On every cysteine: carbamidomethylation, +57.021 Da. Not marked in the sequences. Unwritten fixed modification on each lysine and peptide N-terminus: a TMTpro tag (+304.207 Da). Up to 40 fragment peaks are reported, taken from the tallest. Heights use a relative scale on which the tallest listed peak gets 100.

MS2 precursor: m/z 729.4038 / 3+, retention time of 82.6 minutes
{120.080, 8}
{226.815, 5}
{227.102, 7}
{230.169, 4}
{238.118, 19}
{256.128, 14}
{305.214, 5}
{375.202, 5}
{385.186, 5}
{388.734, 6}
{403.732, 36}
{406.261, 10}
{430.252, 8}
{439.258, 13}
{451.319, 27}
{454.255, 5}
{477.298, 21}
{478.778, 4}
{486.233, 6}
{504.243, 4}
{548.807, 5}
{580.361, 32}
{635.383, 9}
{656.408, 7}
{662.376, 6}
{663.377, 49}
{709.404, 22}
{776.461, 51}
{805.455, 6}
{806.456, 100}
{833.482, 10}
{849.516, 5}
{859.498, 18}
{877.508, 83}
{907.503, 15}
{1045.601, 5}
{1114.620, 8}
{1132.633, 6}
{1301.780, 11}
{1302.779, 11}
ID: TAWLTPASFTPEEK [0.99]
Molecular formula: C89[13C]14H158N18[15N]4O29 | Mass error: -0.9 ppm | Matched intensity: 83% | Bonds covered: 12 of 13 | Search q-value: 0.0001 | Precursor neutral mass: 2185.190 Da | Order not fixed by the main ion series: P6-A7
What each peak is: 451.319 [y1], 580.361 [y2], 709.404 [y3], 806.456 [y4], 403.732 [y4²⁺], 907.503 [y5], 454.255 [y5²⁺], 406.261 [b1], 477.298 [b2], 663.377 [b3], 776.461 [b4], 877.508 [b5], 1045.601 [b7], 1132.633 [b8], 859.498 [b5-H2O], 1114.620 [b8-H2O], 635.383 [a3], 849.516 [a5], 227.102 [internal PE], 238.118 [internal PAS-H2O], 256.128 [internal PAS], 504.243 [internal PASFT], 120.080 [immonium F], 305.214 [whole tag]

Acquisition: Sample: Bdellovibrio bacteriovorus HD100. The sample: strain: HD100 and K-12 MG1655; material: cell pellet; genotype: wild type; medium: Ca/HEPES buffer. Cleaved with trypsin. Instrument = Orbitrap Fusion Lumos.